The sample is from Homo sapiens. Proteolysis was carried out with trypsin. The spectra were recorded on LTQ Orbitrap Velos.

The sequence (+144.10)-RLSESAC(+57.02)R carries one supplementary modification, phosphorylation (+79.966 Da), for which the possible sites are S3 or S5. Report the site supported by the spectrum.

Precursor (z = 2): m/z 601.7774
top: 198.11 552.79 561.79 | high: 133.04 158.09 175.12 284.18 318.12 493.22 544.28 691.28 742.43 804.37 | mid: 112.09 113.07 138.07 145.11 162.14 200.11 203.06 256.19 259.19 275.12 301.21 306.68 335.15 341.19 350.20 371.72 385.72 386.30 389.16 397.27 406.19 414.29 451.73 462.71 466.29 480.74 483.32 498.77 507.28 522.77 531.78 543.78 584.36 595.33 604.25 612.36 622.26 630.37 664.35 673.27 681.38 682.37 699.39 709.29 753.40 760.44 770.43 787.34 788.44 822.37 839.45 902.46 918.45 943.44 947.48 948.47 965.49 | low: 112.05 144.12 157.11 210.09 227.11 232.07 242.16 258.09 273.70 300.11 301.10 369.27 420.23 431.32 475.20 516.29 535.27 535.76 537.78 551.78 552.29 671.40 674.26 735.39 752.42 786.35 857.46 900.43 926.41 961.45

Site: S3. Peptide: (+144.10)-RLS(+79.97)ESAC(+57.02)R. When tested against y4 at 493.22 and y5 at 622.26, the placement at S3 holds and the placement at S5 does not.

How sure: firm, 98%
Assignments:
175.12,y1
335.15,y2
406.19,y3
493.22,y4
622.26,y5
301.21,b1
414.29,b2
157.11,y1-18
158.09,y1-17
318.12,y2-17
389.16,y3-17
475.20,y4-18
604.25,y5-18
691.28,y6-98
804.37,y7-98
397.27,b2-17
483.32,b3-98
612.36,b4-98
306.68,b4-98^2+
699.39,b5-98
350.20,b5-98^2+
770.43,b6-98
385.72,b6-98^2+
386.30,a2
552.79,precursor-98^2+
232.07,AC(+57.02) internal
112.09,Imm-R-17
133.04,Imm-C(cam)
145.11,tag ion